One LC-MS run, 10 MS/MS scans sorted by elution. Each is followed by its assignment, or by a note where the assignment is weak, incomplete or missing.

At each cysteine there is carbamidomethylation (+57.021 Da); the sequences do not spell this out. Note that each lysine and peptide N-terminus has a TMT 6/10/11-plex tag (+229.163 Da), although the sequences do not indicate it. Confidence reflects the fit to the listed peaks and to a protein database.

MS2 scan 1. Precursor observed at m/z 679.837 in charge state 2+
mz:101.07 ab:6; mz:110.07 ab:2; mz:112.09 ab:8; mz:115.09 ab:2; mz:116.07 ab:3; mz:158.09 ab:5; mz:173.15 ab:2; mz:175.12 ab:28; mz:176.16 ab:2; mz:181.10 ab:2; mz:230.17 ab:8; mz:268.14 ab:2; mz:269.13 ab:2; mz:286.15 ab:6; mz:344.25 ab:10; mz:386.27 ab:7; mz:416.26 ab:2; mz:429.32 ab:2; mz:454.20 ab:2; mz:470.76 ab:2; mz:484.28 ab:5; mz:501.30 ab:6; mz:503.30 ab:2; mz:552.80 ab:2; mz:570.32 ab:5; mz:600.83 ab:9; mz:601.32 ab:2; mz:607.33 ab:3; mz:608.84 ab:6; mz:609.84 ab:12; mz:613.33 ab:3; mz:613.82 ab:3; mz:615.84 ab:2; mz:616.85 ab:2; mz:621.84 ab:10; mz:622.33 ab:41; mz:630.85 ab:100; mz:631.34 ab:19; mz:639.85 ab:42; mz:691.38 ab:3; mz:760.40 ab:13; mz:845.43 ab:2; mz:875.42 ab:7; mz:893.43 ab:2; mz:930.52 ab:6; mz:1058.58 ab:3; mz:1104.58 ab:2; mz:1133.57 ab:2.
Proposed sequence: RDS(ph)TSSLQR
Confidence: 0.95
Identified fragments: [(175.12, "y1 +R"), (416.26, "y3 +LQ"), (503.30, "y4 +S"), (691.38, "y6 +TS"), (386.27, "b1 +R"), (501.30, "b2 +D"), (158.09, "y1-NH3"), (286.15, "y2-NH3"), (760.40, "y7-H3PO4"), (875.42, "y8-H3PO4"), (484.28, "b2-NH3"), (570.32, "b3-H3PO4"), (845.43, "b6-H3PO4"), (630.85, "prec-H3PO4²⁺"), (101.07, "immonium Q"), (112.09, "immonium R-NH3"), (230.17, "whole tag")]

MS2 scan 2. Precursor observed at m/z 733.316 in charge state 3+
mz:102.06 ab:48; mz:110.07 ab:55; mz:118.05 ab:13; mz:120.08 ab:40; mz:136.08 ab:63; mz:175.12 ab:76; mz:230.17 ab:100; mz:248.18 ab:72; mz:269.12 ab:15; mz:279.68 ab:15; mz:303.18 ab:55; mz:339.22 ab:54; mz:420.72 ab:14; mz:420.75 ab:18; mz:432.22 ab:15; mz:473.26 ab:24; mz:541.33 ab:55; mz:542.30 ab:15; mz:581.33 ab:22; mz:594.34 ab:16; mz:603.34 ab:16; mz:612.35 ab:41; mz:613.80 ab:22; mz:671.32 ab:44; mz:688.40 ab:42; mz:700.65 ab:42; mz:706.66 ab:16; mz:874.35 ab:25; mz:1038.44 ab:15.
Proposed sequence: RTAFYNEDDS(ph)EEEQR
Confidence: 0.90
Identified fragments: [(175.12, "y1 +R"), (303.18, "y2 +Q"), (432.22, "y3 +E"), (279.68, "b3²⁺ +RTA"), (613.80, "b8²⁺"), (671.32, "b9²⁺ +D"), (874.35, "y7-H3PO4"), (541.33, "b3-NH3"), (688.40, "b4-NH3"), (700.65, "prec-H3PO4³⁺"), (102.06, "immonium E"), (120.08, "immonium F"), (136.08, "immonium Y"), (230.17, "whole tag")]

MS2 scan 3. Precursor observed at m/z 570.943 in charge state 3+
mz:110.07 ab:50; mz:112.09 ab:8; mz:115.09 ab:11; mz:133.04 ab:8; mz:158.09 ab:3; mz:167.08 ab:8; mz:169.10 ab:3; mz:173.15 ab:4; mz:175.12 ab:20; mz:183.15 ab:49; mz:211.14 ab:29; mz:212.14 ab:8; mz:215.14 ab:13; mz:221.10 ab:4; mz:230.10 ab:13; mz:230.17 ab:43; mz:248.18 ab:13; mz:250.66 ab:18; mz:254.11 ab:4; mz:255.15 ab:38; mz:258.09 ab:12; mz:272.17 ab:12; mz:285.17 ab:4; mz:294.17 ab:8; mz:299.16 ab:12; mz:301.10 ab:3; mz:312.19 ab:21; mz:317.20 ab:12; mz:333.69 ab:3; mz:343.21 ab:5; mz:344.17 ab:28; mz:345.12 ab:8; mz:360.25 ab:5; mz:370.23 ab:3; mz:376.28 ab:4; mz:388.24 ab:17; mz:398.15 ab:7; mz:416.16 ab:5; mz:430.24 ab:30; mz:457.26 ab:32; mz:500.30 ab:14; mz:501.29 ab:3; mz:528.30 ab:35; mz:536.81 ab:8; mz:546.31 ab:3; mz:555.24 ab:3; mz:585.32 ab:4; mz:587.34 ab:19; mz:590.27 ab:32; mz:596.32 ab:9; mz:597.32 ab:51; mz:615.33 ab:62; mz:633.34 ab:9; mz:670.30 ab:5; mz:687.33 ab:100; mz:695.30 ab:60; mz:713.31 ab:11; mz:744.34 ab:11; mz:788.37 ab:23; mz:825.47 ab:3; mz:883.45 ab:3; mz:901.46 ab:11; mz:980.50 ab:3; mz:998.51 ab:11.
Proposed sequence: SAS(ph)ASPLTPCSAPR
Confidence: 0.90
Alternatives: SASAS(ph)PLTPCSAPR (prob. 0.10)
Too few site-determining ions to place the modification firmly.
Identified fragments (top candidate): [(175.12, "y1 +R"), (272.17, "y2 +P"), (343.21, "y3 +A"), (430.24, "y4 +S"), (590.27, "y5 +C"), (687.33, "y6 +P"), (344.17, "y6²⁺"), (788.37, "y7 +T"), (901.46, "y8 +L"), (998.51, "y9 +P"), (317.20, "b1 +S"), (388.24, "b2 +A"), (555.24, "b3 +S(ph)"), (713.31, "b5 +AS"), (158.09, "y1-NH3"), (255.15, "y2-NH3"), (670.30, "y6-NH3"), (883.45, "y8-H2O"), (980.50, "y9-H2O"), (370.23, "b2-H2O"), (457.26, "b3-H3PO4"), (528.30, "b4-H3PO4"), (615.33, "b5-H3PO4"), (695.30, "b5-H2O"), (825.47, "b7-H3PO4"), (360.25, "a2"), (169.10, "AP internal"), (183.15, "PL-CO internal"), (211.14, "PL internal"), (215.14, "LT internal"), (230.10, "PC-CO internal"), (258.09, "PC internal"), (312.19, "PLT internal"), (345.12, "PCS internal"), (416.16, "PCSA internal"), (112.09, "immonium R-NH3"), (133.04, "immonium C(cam)"), (230.17, "whole tag")]

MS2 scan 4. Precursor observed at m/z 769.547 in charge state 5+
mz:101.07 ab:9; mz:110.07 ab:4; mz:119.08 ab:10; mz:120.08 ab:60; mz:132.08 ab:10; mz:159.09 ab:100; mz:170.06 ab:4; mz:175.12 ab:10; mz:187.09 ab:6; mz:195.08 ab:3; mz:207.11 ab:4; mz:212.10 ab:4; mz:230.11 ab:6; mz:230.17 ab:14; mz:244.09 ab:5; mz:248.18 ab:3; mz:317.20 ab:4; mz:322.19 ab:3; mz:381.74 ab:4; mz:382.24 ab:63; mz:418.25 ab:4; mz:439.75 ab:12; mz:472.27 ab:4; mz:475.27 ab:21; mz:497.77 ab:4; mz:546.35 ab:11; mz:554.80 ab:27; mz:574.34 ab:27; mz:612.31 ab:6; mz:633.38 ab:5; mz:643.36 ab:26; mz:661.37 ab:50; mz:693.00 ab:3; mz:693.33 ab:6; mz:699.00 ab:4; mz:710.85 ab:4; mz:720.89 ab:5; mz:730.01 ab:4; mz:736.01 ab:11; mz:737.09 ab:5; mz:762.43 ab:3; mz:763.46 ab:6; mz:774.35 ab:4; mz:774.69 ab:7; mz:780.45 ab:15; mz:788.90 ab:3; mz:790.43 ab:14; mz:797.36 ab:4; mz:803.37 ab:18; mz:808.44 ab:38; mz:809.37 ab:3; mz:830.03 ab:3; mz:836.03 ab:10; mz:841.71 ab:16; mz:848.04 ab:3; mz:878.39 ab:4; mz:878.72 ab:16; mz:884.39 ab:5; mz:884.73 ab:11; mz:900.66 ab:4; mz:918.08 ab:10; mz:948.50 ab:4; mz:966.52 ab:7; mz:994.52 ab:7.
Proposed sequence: STGVSFWTQDSDENEQERQS(ph)DTEDGSSKR
Confidence: 0.85
Alternatives: STGVSFWTQDS(ph)DENEQERQSDTEDGSSKR (prob. 0.05); STGVSFWT(ph)QDSDENEQERQSDTEDGSSKR (prob. 0.05)
Too few site-determining ions to place the modification firmly.
Identified fragments (top candidate): [(175.12, "y1 +R"), (763.46, "y5"), (382.24, "y5²⁺"), (439.75, "y6²⁺ +D"), (554.80, "y8²⁺ +TE"), (612.31, "y9²⁺ +D"), (317.20, "b1 +S"), (418.25, "b2 +T"), (475.27, "b3 +G"), (574.34, "b4 +V"), (661.37, "b5 +S"), (808.44, "b6 +F"), (994.52, "b7 +W"), (710.85, "y11-H3PO4²⁺"), (788.90, "y12-H3PO4²⁺"), (643.36, "b5-H2O"), (790.43, "b6-H2O"), (546.35, "a4"), (633.38, "a5"), (780.45, "a6"), (966.52, "a7"), (212.10, "TQ-H2O internal"), (230.11, "TQ internal"), (244.09, "QD internal"), (101.07, "immonium Q"), (120.08, "immonium F"), (159.09, "immonium W"), (230.17, "whole tag")]

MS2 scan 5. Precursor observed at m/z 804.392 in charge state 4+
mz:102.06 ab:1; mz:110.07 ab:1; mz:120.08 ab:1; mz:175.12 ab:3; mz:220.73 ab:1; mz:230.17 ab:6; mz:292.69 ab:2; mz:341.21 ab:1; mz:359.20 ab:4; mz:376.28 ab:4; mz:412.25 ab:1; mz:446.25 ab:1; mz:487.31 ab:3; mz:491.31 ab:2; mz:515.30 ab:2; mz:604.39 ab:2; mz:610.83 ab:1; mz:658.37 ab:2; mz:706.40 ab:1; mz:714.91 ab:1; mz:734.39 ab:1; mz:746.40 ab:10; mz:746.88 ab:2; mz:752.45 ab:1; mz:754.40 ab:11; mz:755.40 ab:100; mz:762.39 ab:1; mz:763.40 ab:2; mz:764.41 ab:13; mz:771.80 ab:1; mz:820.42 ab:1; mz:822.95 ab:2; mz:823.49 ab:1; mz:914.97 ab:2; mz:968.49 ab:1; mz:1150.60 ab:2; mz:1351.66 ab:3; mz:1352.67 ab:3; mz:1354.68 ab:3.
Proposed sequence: GDAAGDKLELSEDS(ph)PNSEQELDK
Confidence: 0.80
Identified fragments: [(376.28, "y1 +K"), (491.31, "y2 +D"), (604.39, "y3 +L"), (658.37, "b9²⁺"), (714.91, "b10²⁺ +L"), (822.95, "b12²⁺ +SE"), (706.40, "b10-NH3²⁺"), (914.97, "b14-H3PO4²⁺"), (102.06, "immonium E"), (230.17, "whole tag")]

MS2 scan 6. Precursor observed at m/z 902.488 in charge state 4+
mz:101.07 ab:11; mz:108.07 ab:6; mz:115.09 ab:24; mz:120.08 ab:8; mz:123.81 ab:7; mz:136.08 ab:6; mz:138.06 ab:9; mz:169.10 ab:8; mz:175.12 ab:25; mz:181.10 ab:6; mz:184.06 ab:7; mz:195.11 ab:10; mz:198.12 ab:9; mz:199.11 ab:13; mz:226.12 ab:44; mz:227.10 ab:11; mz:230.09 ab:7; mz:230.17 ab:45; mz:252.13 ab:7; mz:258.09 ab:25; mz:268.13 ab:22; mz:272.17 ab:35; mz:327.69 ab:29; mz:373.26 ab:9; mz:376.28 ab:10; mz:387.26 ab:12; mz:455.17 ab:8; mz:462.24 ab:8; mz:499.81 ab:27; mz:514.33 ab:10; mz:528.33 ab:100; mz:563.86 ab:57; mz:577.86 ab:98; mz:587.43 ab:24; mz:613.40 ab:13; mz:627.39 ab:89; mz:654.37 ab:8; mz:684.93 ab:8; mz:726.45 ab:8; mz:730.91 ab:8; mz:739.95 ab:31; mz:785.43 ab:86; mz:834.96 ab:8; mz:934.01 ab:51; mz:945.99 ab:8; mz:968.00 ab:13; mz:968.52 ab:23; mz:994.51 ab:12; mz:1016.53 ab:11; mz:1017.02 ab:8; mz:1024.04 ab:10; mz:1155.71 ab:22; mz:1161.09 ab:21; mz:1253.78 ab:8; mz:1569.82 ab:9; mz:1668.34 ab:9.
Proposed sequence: KWPQGVVPQPPPST(ph)PATTEITTTPERPR
Confidence: 0.75
Alternatives: KWPQGVVPQPPPS(ph)TPATTEITTTPERPR (prob. 0.15)
Too few site-determining ions to place the modification firmly.
Identified fragments (top candidate): [(175.12, "y1 +R"), (272.17, "y2 +P"), (654.37, "y5 +PER"), (327.69, "y5²⁺"), (1569.82, "y14"), (587.43, "b1 +K"), (387.26, "b2²⁺ +W"), (499.81, "b4²⁺ +PQ"), (528.33, "b5²⁺ +G"), (577.86, "b6²⁺ +V"), (1253.78, "b7 +V"), (627.39, "b7²⁺"), (739.95, "b9²⁺ +PQ"), (169.10, "PA internal"), (181.10, "TP-H2O internal"), (195.11, "PP internal"), (198.12, "PQ-CO internal"), (199.11, "TP internal"), (226.12, "PQ internal"), (227.10, "PE internal"), (101.07, "immonium Q"), (230.17, "whole tag")]

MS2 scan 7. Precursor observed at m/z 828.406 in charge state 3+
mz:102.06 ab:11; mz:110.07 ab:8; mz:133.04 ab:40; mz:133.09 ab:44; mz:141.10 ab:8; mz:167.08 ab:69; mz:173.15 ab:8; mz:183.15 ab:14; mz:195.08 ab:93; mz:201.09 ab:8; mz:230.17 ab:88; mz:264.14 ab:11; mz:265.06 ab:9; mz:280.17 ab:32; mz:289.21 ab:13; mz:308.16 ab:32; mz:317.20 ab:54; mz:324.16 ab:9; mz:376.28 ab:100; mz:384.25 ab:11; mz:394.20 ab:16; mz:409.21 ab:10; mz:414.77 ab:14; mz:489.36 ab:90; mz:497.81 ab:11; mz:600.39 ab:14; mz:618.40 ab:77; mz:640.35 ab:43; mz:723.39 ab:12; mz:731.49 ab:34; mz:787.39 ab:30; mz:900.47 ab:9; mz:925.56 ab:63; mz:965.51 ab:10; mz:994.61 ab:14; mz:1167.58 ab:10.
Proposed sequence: SPPEM(ox)LESDCPS(ph)PLELK
Confidence: 0.95
Identified fragments: [(376.28, "y1 +K"), (489.36, "y2 +L"), (618.40, "y3 +E"), (731.49, "y4 +L"), (414.77, "y5²⁺ +P"), (317.20, "b1 +S"), (640.35, "b4 +PPE"), (787.39, "b5 +M(ox)"), (900.47, "b6 +L"), (600.39, "y3-H2O"), (994.61, "y7-H3PO4"), (497.81, "y7-H3PO4²⁺"), (723.39, "b5-CH4SO"), (965.51, "b7-CH4SO"), (1167.58, "b9-CH4SO"), (289.21, "a1"), (265.06, "PS(ph) internal"), (324.16, "PPE internal"), (102.06, "immonium E"), (133.04, "immonium C(cam)"), (230.17, "whole tag")]

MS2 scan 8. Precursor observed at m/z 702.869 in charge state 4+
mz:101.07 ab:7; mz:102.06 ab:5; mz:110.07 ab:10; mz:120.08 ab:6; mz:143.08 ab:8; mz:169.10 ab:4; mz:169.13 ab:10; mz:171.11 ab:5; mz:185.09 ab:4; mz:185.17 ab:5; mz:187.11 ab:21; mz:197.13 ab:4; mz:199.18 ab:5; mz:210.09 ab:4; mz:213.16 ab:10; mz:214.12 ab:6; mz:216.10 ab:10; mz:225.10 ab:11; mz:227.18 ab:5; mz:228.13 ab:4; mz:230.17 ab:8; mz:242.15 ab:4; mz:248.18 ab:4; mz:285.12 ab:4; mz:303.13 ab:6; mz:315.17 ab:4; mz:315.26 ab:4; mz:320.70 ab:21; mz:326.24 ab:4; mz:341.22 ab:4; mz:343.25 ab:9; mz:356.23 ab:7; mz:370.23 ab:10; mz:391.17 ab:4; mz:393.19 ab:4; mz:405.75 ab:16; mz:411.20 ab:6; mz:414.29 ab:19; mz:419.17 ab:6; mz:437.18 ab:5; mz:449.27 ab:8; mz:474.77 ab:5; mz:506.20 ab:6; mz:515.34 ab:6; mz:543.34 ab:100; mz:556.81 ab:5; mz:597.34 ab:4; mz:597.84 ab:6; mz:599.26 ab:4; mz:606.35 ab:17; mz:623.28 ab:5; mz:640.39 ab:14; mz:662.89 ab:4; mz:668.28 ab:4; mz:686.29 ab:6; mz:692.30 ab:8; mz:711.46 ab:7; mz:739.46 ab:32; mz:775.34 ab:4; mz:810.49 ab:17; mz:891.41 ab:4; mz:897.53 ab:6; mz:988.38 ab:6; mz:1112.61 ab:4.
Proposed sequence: LAEPVASSQVLIVAAAAPTS(ph)PDHSPA
Confidence: 0.95
Identified fragments: [(187.11, "y2 +PA"), (411.20, "y4 +HS"), (623.28, "y6 +PD"), (988.38, "y9 +PTS(ph)"), (343.25, "b1 +L"), (414.29, "b2 +A"), (543.34, "b3 +E"), (640.39, "b4 +P"), (739.46, "b5 +V"), (810.49, "b6 +A"), (897.53, "b7 +S"), (1112.61, "b9 +SQ"), (169.10, "y2-H2O"), (393.19, "y4-H2O"), (692.30, "y7-H3PO4"), (315.26, "a1"), (515.34, "a3"), (711.46, "a5"), (143.08, "AA internal"), (169.13, "PV-CO internal"), (171.11, "VA internal"), (185.09, "SP internal"), (185.17, "VL-CO internal"), (197.13, "PV internal"), (199.18, "LI-CO internal"), (213.16, "VL internal"), (214.12, "AAA internal"), (216.10, "SQ internal"), (225.10, "HS internal"), (227.18, "LI internal"), (228.13, "QV internal"), (242.15, "VAA internal"), (285.12, "SSQ-H2O internal"), (303.13, "SSQ internal"), (315.17, "SQV internal"), (326.24, "VLI internal"), (341.22, "QVL internal"), (437.18, "PDHS internal"), (101.07, "immonium Q"), (102.06, "immonium E"), (110.07, "immonium H"), (230.17, "whole tag")]

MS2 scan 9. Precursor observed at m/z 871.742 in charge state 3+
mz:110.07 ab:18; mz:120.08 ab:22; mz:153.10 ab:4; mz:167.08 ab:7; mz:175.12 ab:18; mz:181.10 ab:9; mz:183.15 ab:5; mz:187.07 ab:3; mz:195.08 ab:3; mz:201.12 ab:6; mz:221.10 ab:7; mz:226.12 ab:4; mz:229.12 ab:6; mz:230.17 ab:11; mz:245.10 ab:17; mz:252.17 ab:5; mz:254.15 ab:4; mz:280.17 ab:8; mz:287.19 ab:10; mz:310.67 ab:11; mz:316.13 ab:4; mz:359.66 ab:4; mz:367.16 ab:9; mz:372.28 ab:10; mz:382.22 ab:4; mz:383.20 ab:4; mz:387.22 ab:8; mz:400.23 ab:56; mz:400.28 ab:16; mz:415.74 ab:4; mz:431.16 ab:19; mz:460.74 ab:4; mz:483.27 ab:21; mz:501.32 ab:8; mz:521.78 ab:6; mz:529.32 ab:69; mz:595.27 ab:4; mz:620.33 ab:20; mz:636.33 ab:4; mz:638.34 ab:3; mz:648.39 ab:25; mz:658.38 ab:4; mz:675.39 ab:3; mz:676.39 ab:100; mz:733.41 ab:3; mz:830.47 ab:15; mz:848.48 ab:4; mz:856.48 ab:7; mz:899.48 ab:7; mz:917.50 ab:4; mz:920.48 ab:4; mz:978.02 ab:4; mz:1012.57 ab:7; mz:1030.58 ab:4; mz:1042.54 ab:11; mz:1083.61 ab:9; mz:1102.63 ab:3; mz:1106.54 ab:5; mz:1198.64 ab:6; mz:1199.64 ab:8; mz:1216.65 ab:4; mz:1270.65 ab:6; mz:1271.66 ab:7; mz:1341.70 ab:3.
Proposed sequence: GIEFPM(ox)ADLDALS(ph)PIHT(ph)PQR
Confidence: 0.99
Identified fragments: [(175.12, "y1 +R"), (400.23, "y3 +PQ"), (359.66, "y5²⁺ +HT(ph)"), (287.19, "b1 +G"), (400.28, "b2 +I"), (529.32, "b3 +E"), (676.39, "b4 +F"), (920.48, "b6 +PM(ox)"), (1106.54, "b8 +AD"), (382.22, "y3-H2O"), (383.20, "y3-NH3"), (483.27, "y4-H3PO4"), (620.33, "y5-H3PO4"), (310.67, "y5-H3PO4²⁺"), (733.41, "y6-H3PO4"), (830.47, "y7-H3PO4"), (415.74, "y7-H3PO4²⁺"), (658.38, "b4-H2O"), (856.48, "b6-CH4SO"), (1042.54, "b8-CH4SO"), (1270.65, "b10-CH4SO"), (1341.70, "b11-CH4SO"), (372.28, "a2"), (501.32, "a3"), (648.39, "a4"), (187.07, "AD internal"), (201.12, "DL-CO internal"), (226.12, "PQ internal"), (229.12, "DL internal"), (245.10, "PM(ox) internal"), (316.13, "PM(ox)A internal"), (431.16, "PM(ox)AD internal"), (110.07, "immonium H"), (120.08, "immonium F"), (230.17, "whole tag"), (1271.66, "b10-CH4SO isotope")]

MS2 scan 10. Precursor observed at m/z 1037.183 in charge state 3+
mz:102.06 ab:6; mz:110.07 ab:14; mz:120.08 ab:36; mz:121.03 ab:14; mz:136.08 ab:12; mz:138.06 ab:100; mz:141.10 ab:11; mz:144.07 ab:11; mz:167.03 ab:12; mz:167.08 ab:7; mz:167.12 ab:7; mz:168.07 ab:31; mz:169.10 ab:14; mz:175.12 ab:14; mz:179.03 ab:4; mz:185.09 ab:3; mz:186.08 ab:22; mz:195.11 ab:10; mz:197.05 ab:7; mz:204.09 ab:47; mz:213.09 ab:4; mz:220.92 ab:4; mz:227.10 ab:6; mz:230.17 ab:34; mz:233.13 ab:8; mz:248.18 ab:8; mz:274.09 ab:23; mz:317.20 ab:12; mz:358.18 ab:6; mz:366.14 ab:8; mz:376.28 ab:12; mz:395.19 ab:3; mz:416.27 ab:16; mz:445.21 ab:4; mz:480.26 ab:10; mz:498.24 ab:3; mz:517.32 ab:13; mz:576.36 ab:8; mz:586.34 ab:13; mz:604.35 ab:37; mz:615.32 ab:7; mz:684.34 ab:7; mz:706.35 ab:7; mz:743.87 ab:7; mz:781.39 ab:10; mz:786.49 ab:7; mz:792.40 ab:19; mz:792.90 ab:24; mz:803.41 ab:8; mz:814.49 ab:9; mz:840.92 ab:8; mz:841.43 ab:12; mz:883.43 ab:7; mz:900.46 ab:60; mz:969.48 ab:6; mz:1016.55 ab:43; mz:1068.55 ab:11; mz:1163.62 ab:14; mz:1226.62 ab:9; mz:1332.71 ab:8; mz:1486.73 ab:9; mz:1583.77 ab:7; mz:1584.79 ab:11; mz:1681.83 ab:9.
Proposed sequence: SVTSPISDFPAPPPYSAVS(ph)PPPEAFSR
Confidence: 0.98
Identified fragments: [(175.12, "y1 +R"), (480.26, "y4 +AFS"), (706.35, "y6 +PE"), (803.41, "y7 +P"), (900.46, "y8 +P"), (317.20, "b1 +S"), (416.27, "b2 +V"), (517.32, "b3 +T"), (604.35, "b4 +S"), (814.49, "b6 +PI"), (1016.55, "b8 +SD"), (1163.62, "b9 +F"), (883.43, "y8-NH3"), (969.48, "y9-H3PO4"), (1068.55, "y10-H3PO4"), (1226.62, "y12-H3PO4"), (1486.73, "y14-H3PO4"), (743.87, "y14-H3PO4²⁺"), (1583.77, "y15-H3PO4"), (792.40, "y15-H3PO4²⁺"), (840.92, "y16-H3PO4²⁺"), (586.34, "b4-H2O"), (576.36, "a4"), (786.49, "a6"), (141.10, "PA-CO internal"), (167.08, "SP-H2O internal"), (167.12, "PP-CO internal"), (169.10, "PA internal"), (185.09, "SP internal"), (195.11, "PP internal"), (227.10, "PE internal"), (358.18, "PPY internal"), (395.19, "PPEA internal"), (445.21, "PPYS internal"), (615.32, "PPYSAV internal"), (102.06, "immonium E"), (120.08, "immonium F"), (136.08, "immonium Y"), (230.17, "whole tag"), (792.90, "y15-H3PO4²⁺ isotope"), (841.43, "y16-H3PO4²⁺ isotope")]

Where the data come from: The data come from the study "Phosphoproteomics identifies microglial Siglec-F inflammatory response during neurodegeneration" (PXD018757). Derived from Mus musculus. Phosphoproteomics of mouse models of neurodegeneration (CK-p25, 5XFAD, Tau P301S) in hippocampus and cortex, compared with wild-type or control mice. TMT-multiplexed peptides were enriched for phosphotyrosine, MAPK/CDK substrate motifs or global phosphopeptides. Recorded for this sample: method: TMT labelled, phosphopeptide enrichment, LC-MS/MS. Proteins were digested with trypsin. MS2 fragmentation method: HCD.